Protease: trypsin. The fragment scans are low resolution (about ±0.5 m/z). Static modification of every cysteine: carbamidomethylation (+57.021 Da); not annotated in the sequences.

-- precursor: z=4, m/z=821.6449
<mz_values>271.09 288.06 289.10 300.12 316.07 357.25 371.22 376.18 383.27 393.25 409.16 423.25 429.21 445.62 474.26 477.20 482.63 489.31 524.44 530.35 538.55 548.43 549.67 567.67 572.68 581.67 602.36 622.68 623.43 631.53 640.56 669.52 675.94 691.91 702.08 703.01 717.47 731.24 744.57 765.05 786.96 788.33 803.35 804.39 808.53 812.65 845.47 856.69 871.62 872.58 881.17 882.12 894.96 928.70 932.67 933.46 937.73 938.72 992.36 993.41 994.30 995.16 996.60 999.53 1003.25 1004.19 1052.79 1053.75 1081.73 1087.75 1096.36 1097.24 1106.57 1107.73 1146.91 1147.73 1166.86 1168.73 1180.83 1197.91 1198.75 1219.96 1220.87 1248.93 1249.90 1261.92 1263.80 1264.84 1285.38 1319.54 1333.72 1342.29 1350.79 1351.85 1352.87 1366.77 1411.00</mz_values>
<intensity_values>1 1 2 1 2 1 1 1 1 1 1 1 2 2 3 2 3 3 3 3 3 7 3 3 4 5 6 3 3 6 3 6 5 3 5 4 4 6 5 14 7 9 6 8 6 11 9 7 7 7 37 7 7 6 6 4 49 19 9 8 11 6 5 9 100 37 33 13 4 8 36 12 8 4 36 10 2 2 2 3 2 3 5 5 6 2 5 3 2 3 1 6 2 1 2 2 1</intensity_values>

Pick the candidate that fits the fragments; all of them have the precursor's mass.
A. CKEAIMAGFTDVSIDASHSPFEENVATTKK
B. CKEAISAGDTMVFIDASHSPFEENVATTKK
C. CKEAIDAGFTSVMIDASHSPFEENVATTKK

Option C, CKEAIDAGFTSVMIDASHSPFEENVATTKK. Match counts for b and y ions: 27 for A, 25 for B and 39 for C.

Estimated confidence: 99%
Assigned peaks:
- 477.20: y(4)
- 548.43: y(5) +A
- 1263.80: y(11)
- 1350.79: y(12) +S
- 881.17: y(16)^2+
- 937.73: y(17)^2+ +I
- 1003.25: y(18)^2+ +M
- 1052.79: y(19)^2+ +V
- 1096.36: y(20)^2+ +S
- 1146.91: y(21)^2+ +T
- 765.05: y(21)^3+
- 999.53: y(28)^3+
- 489.31: b(4)
- 602.36: b(5) +I
- 717.47: b(6) +D
- 788.33: b(7) +A
- 845.47: b(8) +G
- 992.36: b(9) +F
- 530.35: y(5)-H2O
- 994.30: y(18)-H2O^2+ or y(18)-NH3^2+
- 1264.84: y(11) iso1
- 1351.85: y(12) iso1